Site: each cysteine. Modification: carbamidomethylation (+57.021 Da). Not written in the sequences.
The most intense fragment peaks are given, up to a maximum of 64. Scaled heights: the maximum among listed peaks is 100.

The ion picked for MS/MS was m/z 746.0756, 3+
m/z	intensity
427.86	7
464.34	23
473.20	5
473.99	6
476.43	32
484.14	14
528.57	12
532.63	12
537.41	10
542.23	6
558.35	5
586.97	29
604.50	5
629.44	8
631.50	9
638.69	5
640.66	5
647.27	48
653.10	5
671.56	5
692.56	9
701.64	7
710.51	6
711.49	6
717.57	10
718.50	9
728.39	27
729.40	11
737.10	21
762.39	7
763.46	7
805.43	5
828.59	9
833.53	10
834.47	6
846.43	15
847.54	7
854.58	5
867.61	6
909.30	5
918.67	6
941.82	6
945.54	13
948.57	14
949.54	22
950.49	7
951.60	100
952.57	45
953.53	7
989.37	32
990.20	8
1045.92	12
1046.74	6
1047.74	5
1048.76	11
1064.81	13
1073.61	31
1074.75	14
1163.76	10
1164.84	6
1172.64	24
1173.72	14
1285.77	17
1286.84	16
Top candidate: [Delta:H(2)C(2)]-RGDYLGGTVQVIPHITNELK, probability 65% or other, probability 35%
Precursor neutral mass: 2235.205 Da
Identified fragments: 427.86 y7^2; 464.34 y12^3 or b9-18^2; 476.43 y8^2; 528.57 b10-18^2; 537.41 b10^2; 586.97 b11^2; 604.50 y5; 631.50 b5; 717.57 y6; 728.39 b7-17; 729.40 b7-17+i; 846.43 b8; 847.54 b8+i; 854.58 y7; 867.61 b16^2; 941.82 y17^2; 945.54 b9; 951.60 y8; 952.57 y8+i; 989.37 b18^2; 1045.92 b19^2; 1064.81 y9; 1073.61 b10; 1074.75 b10+i; 1163.76 y10; 1164.84 y10+i; 1172.64 b11; 1173.72 b11+i; 1285.77 b12; 1286.84 b12+i

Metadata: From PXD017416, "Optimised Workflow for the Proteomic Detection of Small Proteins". The origin of the sample is Bacillus subtilis subsp. subtilis str. 168. Sample conditions: strain: 168 trp+; material: cells; extract: trypsin digest; method: LTQ Orbitrap Elite, CID. The proteins had been digested by trypsin. These are CID spectra. Fragment tolerance: 0.5 m/z.